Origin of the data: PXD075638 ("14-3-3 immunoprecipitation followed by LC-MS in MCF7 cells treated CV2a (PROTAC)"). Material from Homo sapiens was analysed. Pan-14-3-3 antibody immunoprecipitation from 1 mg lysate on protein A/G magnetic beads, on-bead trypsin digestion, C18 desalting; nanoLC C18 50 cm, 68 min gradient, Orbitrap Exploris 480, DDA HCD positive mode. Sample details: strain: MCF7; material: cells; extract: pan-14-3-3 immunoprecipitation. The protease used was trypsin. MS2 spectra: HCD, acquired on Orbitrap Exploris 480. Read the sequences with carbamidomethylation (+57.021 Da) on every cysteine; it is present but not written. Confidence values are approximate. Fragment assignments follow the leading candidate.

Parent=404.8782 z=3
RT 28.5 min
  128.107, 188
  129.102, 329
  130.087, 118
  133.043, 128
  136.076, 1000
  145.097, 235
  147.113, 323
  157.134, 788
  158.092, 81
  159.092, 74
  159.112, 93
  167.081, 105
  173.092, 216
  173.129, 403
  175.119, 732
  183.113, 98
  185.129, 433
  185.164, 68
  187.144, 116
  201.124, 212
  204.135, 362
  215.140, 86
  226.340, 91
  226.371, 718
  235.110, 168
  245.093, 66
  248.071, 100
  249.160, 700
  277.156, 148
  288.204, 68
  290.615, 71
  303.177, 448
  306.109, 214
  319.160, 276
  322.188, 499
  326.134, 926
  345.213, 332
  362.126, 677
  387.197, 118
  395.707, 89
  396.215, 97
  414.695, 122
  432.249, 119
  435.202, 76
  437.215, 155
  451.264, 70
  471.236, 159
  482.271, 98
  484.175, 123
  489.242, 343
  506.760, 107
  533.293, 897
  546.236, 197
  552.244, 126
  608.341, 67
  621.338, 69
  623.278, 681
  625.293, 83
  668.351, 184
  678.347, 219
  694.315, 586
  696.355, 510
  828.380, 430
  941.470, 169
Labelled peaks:
147.113 y1 +K
345.213 y3 +PT
482.271 y4 +H
668.351 y5 +W
828.380 y6 +C
414.695 y6^2+
941.470 y7 +L
471.236 y7^2+
506.760 y8^2+ +A
201.124 b2 +VT
129.102 y1-H2O
130.087 y1-NH3
183.113 b2-H2O
173.129 a2
133.043 Imm-C(cam)
159.092 Imm-W
Hits:
- VTALCWHPTK - secure, 99%
Modified residues: only the fixed ones
Calculated mass: 1211.6121 Da
Precursor mass error: +0.5 ppm
Cleavages seen: 7 of 9
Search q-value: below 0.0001
Organism: Homo sapiens
Probable co-eluting peptide: LAADDFR/2 at m/z 404.20, with y1 175.119, b2 185.129, y2 322.188, y3 437.215, y4 552.244, y5 623.278, y6 694.315